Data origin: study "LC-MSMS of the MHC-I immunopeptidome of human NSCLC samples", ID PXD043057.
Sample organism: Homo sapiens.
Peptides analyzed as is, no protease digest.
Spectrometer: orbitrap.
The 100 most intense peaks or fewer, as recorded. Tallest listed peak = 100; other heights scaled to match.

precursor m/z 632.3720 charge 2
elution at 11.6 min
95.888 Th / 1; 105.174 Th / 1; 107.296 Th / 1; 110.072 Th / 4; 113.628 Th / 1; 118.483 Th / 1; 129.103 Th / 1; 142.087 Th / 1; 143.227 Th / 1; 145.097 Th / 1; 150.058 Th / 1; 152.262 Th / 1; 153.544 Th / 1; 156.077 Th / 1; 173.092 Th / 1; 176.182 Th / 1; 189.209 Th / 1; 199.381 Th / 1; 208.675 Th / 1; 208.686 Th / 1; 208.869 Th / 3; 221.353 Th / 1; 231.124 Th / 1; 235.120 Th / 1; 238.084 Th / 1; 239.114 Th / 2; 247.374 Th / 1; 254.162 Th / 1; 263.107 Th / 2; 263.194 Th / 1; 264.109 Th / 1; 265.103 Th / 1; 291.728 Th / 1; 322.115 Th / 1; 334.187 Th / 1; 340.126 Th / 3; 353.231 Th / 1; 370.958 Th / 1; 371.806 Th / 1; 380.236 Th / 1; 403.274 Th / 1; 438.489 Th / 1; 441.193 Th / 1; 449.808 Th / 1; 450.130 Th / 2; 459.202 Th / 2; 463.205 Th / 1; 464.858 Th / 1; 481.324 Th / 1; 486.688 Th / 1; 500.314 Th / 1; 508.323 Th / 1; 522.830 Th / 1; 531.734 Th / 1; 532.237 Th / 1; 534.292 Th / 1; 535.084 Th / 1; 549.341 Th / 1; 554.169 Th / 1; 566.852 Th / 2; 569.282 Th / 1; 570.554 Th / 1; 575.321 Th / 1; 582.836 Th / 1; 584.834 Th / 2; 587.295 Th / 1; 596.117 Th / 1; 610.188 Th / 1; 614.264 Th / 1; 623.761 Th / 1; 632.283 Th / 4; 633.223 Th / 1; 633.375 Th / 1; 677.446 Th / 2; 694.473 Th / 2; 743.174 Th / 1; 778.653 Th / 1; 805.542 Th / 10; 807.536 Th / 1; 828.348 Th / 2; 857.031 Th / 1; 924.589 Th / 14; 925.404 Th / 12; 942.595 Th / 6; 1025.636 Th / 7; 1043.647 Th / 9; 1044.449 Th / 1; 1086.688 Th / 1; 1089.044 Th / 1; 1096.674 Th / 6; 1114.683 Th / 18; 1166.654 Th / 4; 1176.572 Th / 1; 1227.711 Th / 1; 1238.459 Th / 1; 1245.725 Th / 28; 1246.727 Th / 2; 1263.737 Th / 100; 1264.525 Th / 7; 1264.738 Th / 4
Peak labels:
m/z 150.058: y1
m/z 459.202: y4
m/z 587.295: y5
m/z 582.836: y10²⁺
m/z 353.231: b3
m/z 481.324: b4
m/z 677.446: b6
m/z 805.542: b7
m/z 403.274: b7²⁺
m/z 942.595: b8
m/z 1043.647: b9
m/z 1114.683: b10
m/z 441.193: y4-H2O
m/z 569.282: y5-H2O
m/z 924.589: b8-H2O
m/z 1025.636: b9-H2O
m/z 1096.674: b10-H2O
m/z 1086.688: a10
m/z 1263.737: precursor
m/z 110.072: immonium H
m/z 1264.738: precursor+i
Peptide call: VPRKPVKHTAM
Match confidence: 0.99
PTMs: none
Theoretical neutral mass: 1262.7281 Da
Bond coverage: 8 of 10
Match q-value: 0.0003
Species: Homo sapiens